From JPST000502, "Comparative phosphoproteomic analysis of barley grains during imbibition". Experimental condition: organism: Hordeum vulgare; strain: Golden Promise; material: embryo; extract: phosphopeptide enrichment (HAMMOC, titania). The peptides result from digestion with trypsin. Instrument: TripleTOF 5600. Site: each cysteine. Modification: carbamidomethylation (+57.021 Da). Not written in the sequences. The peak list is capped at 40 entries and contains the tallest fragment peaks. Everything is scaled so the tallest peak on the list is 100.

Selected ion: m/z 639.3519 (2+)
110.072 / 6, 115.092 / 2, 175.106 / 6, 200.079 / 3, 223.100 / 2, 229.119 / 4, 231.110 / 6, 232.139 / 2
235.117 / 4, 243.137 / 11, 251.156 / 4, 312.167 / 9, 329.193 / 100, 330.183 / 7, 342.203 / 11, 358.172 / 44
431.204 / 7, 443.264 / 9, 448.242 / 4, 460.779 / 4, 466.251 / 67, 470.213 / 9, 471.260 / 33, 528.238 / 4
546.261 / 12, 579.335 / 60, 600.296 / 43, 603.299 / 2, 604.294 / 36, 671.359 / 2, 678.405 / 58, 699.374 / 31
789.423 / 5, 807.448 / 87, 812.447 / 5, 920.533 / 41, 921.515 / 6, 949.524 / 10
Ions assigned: 110.072 H immonium, 229.119 internal EV, 231.110 a2, 232.139 y2, 235.117 internal HP, 312.167 y3-NH3, 329.193 y3, 330.183 a3, 342.203 internal VLE, 358.172 b3, 443.264 a4, 448.242 y4-H2O, 466.251 y4, 471.260 b4, 579.335 y5, 600.296 b5, 678.405 y6, 699.374 b6, 789.423 y7-H2O, 807.448 y7, 812.447 b7, 920.533 y8, 921.515 a8, 949.524 b8
Best candidate: (pyro)-QFVLEVIHPGR (likely, 75%); or (pyro)-QFVLEVLHPGR (unlikely, 25%)
The I/L forms fit the peaks equally well.
Measured neutral mass: 1276.689 Da